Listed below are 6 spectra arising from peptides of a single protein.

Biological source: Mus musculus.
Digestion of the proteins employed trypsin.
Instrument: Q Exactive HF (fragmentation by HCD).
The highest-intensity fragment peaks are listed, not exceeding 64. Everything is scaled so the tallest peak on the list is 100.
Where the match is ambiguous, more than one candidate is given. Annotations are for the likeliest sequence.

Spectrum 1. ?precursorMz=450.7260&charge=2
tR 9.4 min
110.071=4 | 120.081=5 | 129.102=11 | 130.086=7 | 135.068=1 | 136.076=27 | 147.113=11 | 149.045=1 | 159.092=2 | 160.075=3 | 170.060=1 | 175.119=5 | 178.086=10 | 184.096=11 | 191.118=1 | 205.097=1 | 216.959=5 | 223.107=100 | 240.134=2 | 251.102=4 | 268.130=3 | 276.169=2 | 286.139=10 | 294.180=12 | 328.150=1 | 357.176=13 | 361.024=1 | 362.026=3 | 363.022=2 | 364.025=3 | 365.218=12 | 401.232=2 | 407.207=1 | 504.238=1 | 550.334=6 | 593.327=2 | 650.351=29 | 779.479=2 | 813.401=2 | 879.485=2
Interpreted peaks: 147.113 y1 +K; 294.180 y2 +F; 365.218 y3 +A; 593.327 y4 +K[+100.0160]; 650.351 y5 +G; 407.207 y6(2+) +Y; 251.102 b2 +SY; 129.102 y1-18; 130.086 y1-17; 276.169 y2-18; 223.107 a2; 286.139 internal-GK[+100.0160]; 357.176 internal-GK[+100.0160]A; 120.081 imm(F); 136.076 imm(Y)
Best candidate: SYGK[+100.0160]AFK
Conf.: near certain, 99%

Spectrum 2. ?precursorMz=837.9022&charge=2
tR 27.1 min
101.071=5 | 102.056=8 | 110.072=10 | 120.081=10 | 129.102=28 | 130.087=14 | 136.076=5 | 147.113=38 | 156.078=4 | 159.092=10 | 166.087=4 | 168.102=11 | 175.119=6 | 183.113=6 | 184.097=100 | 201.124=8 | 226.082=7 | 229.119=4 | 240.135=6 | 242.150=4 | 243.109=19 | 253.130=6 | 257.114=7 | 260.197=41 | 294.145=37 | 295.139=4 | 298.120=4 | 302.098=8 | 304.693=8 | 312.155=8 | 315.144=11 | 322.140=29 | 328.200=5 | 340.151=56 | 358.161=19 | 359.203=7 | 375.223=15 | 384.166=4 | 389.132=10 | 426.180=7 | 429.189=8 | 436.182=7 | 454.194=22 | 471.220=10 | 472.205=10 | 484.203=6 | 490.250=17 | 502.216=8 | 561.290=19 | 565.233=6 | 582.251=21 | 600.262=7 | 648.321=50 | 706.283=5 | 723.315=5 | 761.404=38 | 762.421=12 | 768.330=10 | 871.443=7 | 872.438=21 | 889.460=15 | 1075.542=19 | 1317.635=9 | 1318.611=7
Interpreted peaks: 147.113 y1 +K; 260.197 y2 +L; 375.223 y3 +D; 490.250 y4 +D; 561.290 y5 +A; 648.321 y6 +S; 761.404 y7 +L; 889.460 y8 +Q; 1075.542 y9 +W; 1317.635 y11 +NQ; 358.161 b2 +EK[+100.0160]; 472.205 b3 +N; 600.262 b4 +Q; 129.102 y1-18; 130.087 y1-17; 872.438 y8-17; 340.151 b2-18; 454.194 b3-18; 582.251 b4-18; 768.330 b5-18; 102.056 a1; 183.113 internal-LS-18; 201.124 internal-LS; 229.119 internal-DL; 242.150 internal-QL; 243.109 internal-NQ; 302.098 internal-ADD; 315.144 internal-QW; 389.132 internal-SADD; 429.189 internal-NQW; 471.220 internal-K[+100.0160]NQ; 101.071 imm(Q); 159.092 imm(W)
Best candidate: EK[+100.0160]NQWQLSADDLK
Conf.: near certain, 99%

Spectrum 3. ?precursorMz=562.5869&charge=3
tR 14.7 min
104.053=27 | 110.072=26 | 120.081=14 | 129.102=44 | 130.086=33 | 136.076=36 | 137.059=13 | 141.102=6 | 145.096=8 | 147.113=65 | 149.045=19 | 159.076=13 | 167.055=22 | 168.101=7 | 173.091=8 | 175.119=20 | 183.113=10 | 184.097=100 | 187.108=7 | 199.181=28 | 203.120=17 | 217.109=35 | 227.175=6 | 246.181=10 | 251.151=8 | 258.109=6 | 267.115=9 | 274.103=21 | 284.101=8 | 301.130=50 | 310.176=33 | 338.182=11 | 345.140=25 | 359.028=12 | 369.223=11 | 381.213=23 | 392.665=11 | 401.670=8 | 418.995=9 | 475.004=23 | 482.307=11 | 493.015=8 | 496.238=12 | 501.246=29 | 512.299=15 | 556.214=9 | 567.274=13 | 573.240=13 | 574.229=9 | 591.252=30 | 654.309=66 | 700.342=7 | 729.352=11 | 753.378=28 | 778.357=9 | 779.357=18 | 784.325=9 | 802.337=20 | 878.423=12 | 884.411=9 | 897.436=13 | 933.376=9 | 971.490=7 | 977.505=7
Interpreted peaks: 147.113 y1 +K; 310.176 y2 +Y; 381.213 y3 +A; 496.238 y4 +D; 567.274 y5 +A; 654.309 y6 +S; 753.378 y7 +V; 884.411 y8 +M; 301.130 b2 +YH; 574.229 b5 +DGT; 802.337 b6 +K[+100.0160]; 401.670 b6(2+); 933.376 b7 +M; 129.102 y1-18; 130.086 y1-17; 556.214 b5-18; 784.325 b6-18; 392.665 b6-18(2+); 159.076 internal-GT; 187.108 internal-VS; 258.109 internal-ADA; 274.103 internal-DGT; 345.140 internal-SADA; 104.053 imm(M); 110.072 imm(H); 136.076 imm(Y)
Best candidate: YHDGTK[+100.0160]MVSADAYK
Conf.: near certain, 99%

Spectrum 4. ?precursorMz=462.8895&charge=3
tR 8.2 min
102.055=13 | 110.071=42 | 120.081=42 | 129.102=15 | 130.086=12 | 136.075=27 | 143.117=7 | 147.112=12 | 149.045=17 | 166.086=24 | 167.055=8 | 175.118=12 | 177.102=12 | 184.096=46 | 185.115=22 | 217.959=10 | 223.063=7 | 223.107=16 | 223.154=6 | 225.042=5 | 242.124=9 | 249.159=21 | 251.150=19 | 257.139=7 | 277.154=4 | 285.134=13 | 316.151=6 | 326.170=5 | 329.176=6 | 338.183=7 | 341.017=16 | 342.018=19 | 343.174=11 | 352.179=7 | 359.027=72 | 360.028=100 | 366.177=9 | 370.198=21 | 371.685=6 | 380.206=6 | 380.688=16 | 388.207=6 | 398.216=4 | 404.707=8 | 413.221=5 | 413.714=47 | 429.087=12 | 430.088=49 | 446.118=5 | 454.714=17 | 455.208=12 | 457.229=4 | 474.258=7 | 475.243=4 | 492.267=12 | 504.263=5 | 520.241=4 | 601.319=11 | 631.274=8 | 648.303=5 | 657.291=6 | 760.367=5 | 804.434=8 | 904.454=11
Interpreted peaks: 147.112 y1 +K; 504.263 y3 +K[+100.0160]E; 601.319 y4 +P; 285.134 b2 +HF; 398.216 b3 +I; 657.291 b6 +SGD; 129.102 y1-18; 130.086 y1-17; 380.206 b3-18; 257.139 a2; 102.055 imm(E); 110.071 imm(H); 120.081 imm(F)
Best candidate: HFISGDEPK[+100.0160]EK
Conf.: near certain, 98%

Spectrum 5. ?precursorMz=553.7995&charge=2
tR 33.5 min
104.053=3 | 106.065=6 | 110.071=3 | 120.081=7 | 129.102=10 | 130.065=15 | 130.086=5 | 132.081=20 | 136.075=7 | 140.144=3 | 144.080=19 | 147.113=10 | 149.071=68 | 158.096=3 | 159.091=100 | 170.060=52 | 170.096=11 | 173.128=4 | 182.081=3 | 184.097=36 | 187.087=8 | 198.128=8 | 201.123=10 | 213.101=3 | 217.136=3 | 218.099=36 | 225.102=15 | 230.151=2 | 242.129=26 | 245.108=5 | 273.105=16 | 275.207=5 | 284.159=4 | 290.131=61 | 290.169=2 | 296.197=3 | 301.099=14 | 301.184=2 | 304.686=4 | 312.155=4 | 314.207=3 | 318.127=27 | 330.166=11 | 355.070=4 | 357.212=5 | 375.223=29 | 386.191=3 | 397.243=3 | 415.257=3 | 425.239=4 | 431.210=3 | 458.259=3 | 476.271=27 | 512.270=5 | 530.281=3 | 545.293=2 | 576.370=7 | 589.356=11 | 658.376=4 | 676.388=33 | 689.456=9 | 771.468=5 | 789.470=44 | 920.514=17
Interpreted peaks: 147.113 y1 +K; 375.223 y2 +K[+100.0160]; 476.271 y3 +T; 589.356 y4 +L; 676.388 y5 +S; 789.470 y6 +L; 920.514 y7 +M; 318.127 b2 +WM; 431.210 b3 +L; 129.102 y1-18; 130.086 y1-17; 357.212 y2-18; 458.259 y3-18; 658.376 y5-18; 771.468 y6-18; 290.131 a2; 173.128 internal-LS-28; 201.123 internal-LS; 296.197 internal-LSL-18; 312.155 internal-TK[+100.0160]-18; 314.207 internal-LSL; 330.166 internal-TK[+100.0160]; 415.257 internal-LSLT; 530.281 internal-SLTK[+100.0160]; 104.053 imm(M); 159.091 imm(W)
Best candidate: WMLSLTK[+100.0160]K
Conf.: near certain, 99%

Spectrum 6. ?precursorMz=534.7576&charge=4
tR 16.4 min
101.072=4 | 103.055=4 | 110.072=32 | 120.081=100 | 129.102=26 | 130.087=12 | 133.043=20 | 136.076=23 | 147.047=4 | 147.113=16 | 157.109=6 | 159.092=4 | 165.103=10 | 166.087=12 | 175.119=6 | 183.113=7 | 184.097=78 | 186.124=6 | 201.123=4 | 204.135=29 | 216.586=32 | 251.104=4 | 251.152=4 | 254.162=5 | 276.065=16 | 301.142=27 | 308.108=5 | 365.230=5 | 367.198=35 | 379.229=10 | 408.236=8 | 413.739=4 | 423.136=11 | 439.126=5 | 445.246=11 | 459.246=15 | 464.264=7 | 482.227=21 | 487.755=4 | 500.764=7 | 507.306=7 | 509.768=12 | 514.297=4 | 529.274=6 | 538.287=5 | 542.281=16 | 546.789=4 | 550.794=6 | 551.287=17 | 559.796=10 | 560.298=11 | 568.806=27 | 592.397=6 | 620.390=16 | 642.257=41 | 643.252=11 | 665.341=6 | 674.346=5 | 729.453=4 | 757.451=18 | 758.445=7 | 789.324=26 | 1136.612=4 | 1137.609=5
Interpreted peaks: 147.113 y1 +K; 204.135 y2 +G; 367.198 y3 +Y; 482.227 y4 +D; 642.257 y5 +C[+57.0215]; 789.324 y6 +F; 254.162 b2 +RP; 408.236 b4 +PG; 507.306 b5 +V; 620.390 b6 +L; 757.451 b7 +H; 379.229 b7(2+); 459.246 b8(2+) +C[+57.0215]; 509.768 b9(2+) +T; 674.346 b11(2+) +TK[+100.0160]; 129.102 y1-18; 130.087 y1-17; 186.124 y2-18; 500.764 b9-18(2+); 551.287 b10-18(2+); 665.341 b11-18(2+); 592.397 a6; 729.453 a7; 251.152 internal-LH; 276.065 internal-C[+57.0215]D; 308.108 internal-FC[+57.0215]; 423.136 internal-FC[+57.0215]D; 439.126 internal-C[+57.0215]DY; 110.072 imm(H); 120.081 imm(F); 133.043 imm(C(cam)); 136.076 imm(Y)
Best candidate: RPPGVLHC[+57.0215]TTK[+100.0160]FC[+57.0215]DYGK
Conf.: near certain, 99%

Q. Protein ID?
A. 2',3'-cyclic-nucleotide 3'-phosphodiesterase (Cnp, P16330).

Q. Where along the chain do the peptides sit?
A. YHDGTKMVSADAYK (74-87), EKNQWQLSADDLK (162-174), HFISGDEPKEK (224-234), RPPGVLHCTTKFCDYGK (244-260), SYGKAFK (276-282), WMLSLTKK (379-386).

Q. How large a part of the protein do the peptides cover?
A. 17%, that is 70 of 420 residues.